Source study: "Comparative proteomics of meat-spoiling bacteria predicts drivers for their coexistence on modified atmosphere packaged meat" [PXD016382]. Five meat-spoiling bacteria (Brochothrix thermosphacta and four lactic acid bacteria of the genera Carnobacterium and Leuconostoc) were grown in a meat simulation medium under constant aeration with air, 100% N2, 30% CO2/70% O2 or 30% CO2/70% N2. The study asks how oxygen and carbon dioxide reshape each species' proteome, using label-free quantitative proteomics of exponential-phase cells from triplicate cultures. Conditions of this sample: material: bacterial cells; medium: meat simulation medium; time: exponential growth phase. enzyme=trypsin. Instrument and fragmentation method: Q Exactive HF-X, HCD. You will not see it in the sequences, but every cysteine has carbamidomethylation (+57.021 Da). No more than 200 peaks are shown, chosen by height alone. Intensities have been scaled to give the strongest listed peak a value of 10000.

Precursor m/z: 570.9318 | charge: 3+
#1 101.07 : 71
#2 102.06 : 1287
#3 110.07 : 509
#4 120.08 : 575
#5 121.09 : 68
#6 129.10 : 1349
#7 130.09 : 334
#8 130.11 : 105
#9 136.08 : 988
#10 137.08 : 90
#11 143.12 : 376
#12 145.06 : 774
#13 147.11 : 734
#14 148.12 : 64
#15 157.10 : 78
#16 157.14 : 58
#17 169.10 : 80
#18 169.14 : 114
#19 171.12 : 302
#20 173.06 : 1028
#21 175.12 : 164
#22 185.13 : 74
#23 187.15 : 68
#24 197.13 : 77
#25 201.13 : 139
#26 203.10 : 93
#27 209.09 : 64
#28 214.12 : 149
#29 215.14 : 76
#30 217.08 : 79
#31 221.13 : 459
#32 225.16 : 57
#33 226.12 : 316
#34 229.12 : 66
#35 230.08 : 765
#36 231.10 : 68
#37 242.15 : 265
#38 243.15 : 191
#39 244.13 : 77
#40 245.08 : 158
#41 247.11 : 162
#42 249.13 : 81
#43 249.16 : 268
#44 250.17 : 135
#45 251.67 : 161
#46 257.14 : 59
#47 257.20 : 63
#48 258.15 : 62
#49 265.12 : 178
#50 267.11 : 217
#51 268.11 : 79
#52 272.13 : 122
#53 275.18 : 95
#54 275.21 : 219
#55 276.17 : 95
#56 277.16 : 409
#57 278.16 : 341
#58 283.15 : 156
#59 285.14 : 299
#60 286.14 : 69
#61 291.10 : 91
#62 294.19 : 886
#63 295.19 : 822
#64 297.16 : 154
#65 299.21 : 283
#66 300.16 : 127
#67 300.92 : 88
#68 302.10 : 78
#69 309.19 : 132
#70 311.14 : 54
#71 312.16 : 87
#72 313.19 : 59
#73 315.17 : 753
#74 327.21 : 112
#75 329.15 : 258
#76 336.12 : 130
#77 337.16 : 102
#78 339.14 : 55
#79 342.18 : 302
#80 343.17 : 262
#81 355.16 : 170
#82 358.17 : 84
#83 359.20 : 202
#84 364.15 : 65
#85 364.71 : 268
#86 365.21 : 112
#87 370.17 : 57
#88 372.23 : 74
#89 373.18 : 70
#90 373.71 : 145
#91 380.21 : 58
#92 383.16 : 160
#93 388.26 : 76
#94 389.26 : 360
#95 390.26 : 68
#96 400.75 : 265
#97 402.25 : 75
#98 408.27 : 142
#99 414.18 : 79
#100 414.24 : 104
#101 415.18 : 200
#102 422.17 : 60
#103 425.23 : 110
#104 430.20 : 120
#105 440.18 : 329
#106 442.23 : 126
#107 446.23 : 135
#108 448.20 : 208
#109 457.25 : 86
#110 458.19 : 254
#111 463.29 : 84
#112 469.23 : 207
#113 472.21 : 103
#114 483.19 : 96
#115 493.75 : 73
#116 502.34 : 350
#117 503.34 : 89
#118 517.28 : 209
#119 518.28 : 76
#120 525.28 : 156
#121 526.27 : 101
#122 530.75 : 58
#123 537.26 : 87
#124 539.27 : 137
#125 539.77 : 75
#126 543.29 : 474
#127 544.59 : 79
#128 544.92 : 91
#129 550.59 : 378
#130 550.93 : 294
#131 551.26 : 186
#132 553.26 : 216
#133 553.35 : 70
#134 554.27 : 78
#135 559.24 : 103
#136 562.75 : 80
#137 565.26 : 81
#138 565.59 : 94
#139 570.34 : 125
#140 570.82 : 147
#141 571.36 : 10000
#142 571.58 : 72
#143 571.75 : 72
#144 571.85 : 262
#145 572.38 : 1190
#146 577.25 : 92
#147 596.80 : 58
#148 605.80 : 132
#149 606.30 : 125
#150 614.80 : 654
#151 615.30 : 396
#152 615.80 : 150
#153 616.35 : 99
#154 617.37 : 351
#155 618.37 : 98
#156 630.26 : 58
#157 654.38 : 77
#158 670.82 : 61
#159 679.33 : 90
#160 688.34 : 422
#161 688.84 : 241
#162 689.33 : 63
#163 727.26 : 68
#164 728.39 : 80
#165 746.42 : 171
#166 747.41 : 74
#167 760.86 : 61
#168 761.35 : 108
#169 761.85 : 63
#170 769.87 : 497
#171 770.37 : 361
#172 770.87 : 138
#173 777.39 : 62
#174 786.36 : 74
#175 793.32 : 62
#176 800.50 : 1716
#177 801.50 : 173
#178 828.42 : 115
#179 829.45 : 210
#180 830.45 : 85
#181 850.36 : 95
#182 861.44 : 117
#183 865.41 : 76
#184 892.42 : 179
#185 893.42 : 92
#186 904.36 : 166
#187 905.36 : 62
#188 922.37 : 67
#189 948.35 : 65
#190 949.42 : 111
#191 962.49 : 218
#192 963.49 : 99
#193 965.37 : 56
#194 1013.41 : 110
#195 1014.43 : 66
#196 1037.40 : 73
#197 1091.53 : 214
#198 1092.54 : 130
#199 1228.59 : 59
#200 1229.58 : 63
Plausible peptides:
  [Carbamyl]-EYFHETDEDINKK: fairly confident
Modifications: carbamylation on the N-terminus | Intensity explained: 32% | Bond coverage: 12 of 12 | Order not shown by the fragments: none
Peak annotations:
129.10  y1-H2O
102.06  imm E
173.06  b1
136.08  imm Y
145.06  a1
147.11  y1
614.80  y10²⁺
120.08  imm F
110.07  imm H
769.87  y12²⁺
688.34  y11²⁺
615.30  y10²⁺ iso1
770.37  y12²⁺ iso1
389.26  y3
617.37  y5
502.34  y4
130.09  y1-NH3
364.71  y6-H2O²⁺
343.17  int DIN
275.21  y2
962.49  y8
1091.53  y9
448.20  int YFH
746.42  y6
251.67  y4²⁺
615.80  y10²⁺ iso2
373.71  y6²⁺
770.87  y12²⁺ iso2
605.80  y10-H2O²⁺
309.19  y5²⁺
336.12  b2
1092.54  y9 iso1
606.30  y10-H2O²⁺ iso1
861.44  y7
365.21  y6-H2O²⁺ iso1
761.35  y12-NH3²⁺
130.11  y1-H2O iso1
963.49  y8 iso1
618.37  y5 iso1
483.19  int HETD
850.36  b6
565.59  prec-NH3³⁺ iso1
577.25  int YFHE
137.08  imm Y iso1
679.33  y11-H2O²⁺
503.34  y4 iso1
537.26  y9-H2O²⁺
358.17  int EDI
565.26  prec-NH3³⁺
414.18  int FHE
372.23  y3-NH3
390.26  y3 iso1
121.09  imm F iso1
148.12  y1 iso1
257.20  y2-H2O
761.85  y12-NH3²⁺ iso1
760.86  y12-H2O²⁺
1228.59  y10